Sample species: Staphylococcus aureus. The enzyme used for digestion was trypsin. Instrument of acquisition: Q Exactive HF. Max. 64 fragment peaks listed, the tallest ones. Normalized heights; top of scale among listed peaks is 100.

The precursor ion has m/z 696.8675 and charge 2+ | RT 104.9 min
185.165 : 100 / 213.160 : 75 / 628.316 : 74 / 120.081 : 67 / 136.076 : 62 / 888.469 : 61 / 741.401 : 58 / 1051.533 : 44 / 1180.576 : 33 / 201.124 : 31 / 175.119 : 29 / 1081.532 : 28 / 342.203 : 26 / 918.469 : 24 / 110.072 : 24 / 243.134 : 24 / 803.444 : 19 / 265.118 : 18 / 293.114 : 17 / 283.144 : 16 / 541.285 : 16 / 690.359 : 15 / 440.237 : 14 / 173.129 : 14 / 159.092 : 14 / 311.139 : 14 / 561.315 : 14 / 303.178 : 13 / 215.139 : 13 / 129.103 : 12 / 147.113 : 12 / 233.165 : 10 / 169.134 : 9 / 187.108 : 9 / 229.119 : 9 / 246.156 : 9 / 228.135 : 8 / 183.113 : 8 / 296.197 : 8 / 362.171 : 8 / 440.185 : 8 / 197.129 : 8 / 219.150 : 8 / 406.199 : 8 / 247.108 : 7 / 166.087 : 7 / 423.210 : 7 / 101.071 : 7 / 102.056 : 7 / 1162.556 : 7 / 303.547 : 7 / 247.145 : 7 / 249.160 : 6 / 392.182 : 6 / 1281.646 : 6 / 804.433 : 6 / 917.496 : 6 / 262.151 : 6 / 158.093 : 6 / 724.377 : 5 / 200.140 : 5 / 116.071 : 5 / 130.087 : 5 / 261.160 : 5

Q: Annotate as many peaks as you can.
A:
mz,ion
175.119,y1
246.156,y2
303.178,y3
440.237,y4
541.285,y5
628.316,y6
741.401,y7
888.469,y8
1051.533,y9
1180.576,y10
213.160,b2
342.203,b3
158.093,y1-NH3
423.210,y4-NH3
724.377,y7-NH3
1162.556,y10-H2O
185.165,a2
173.129,IS-CO internal
183.113,IS-H2O internal
201.124,IS internal
215.139,LE-CO internal
233.165,FI-CO internal
243.134,LE internal
261.160,FI internal
265.118,EY-CO internal
283.144,YF-CO internal
293.114,EY internal
311.139,YF internal
406.199,LEY internal
440.185,EYF internal
102.056,immonium E
110.072,immonium H
120.081,immonium F
136.076,immonium Y

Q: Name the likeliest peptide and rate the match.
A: VLEYFISTHGAR
Match confidence: 0.99
Alternative assignments: none in contention